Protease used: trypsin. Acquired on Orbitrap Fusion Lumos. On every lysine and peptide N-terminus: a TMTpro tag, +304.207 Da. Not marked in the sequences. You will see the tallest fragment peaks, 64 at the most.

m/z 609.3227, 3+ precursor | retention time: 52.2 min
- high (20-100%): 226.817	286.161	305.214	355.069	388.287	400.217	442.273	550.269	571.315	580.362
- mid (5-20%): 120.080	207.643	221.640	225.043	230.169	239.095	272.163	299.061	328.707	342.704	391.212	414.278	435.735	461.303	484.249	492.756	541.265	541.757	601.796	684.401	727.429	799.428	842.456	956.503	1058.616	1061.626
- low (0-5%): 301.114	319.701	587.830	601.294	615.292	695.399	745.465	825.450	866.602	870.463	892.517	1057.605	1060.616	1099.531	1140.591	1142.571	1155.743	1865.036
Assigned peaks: 580.362 (y2 +KE) | 727.429 (y3 +F) | 842.456 (y4 +D) | 956.503 (y5 +N) | 1142.571 (y7 +DA) | 442.273 (b1 +H) | 221.640 (b1 2+) | 571.315 (b2 +E) | 286.161 (b2 2+) | 684.401 (b3 +L) | 342.704 (b3 2+) | 799.428 (b4 +D) | 400.217 (b4 2+) | 870.463 (b5 +A) | 435.735 (b5 2+) | 492.756 (b6 2+ +N) | 1099.531 (b7 +D) | 550.269 (b7 2+) | 391.212 (b4-H2O 2+) | 541.265 (b7-H2O 2+) | 541.757 (b7-NH3 2+) | 615.292 (b8-NH3 2+) | 414.278 (a1) | 301.114 (internal-DAN) | 695.399 (internal-DFK) | 120.080 (imm. F) | 305.214 (intact tag)
Peptide candidates: {"HELDANDFKE": "very high, 99%"}
PTMs: only the fixed ones
Chemical formula: C68[13C]14H126N16[15N]4O26
Error: -2.2 ppm
Explained intensity: 70%
Cleavages seen: 8 of 9
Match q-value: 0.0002
Precursor neutral mass: 1824.946 Da
Order taken from the database: K9-E10